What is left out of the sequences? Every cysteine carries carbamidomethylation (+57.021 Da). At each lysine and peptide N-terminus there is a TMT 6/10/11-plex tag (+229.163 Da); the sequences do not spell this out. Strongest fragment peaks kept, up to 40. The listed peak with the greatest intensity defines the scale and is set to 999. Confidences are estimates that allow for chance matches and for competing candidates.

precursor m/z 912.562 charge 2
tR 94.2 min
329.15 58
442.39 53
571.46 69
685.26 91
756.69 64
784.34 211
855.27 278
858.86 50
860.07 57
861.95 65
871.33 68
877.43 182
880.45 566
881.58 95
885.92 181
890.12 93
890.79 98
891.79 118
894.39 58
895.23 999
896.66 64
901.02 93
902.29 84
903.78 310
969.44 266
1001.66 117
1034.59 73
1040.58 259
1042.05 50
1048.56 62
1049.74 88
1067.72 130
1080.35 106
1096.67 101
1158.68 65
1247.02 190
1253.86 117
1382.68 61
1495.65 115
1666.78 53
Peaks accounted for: 969.44 y9, 1040.58 y10 +A, 1253.86 y12 +NV, 1382.68 y13 +E, 1495.65 y14 +L, 329.15 b1 +V, 442.39 b2 +L, 571.46 b3 +E, 685.26 b4 +N, 784.34 b5 +V, 855.27 b6 +A, 903.78 precursor-H2O^2
Interpretation: VLENVAPGTLLLTVR (prob. 90%)
Chemical formula: C80[13C]4H147N20[15N]O23
Share of listed intensity explained: 32%
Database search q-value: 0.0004
Order not shown by the fragments: P7-R15

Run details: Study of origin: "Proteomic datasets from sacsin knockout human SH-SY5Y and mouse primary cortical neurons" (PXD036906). In terms of species, the sample is from Mus musculus. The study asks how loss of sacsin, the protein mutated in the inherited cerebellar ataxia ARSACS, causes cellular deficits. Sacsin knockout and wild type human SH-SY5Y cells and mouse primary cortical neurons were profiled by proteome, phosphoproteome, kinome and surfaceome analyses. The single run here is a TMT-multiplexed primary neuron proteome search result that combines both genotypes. Proteolysis was carried out with trypsin. Peptide fragmentation: CID. Fragment m/z values are accurate only to about 0.5.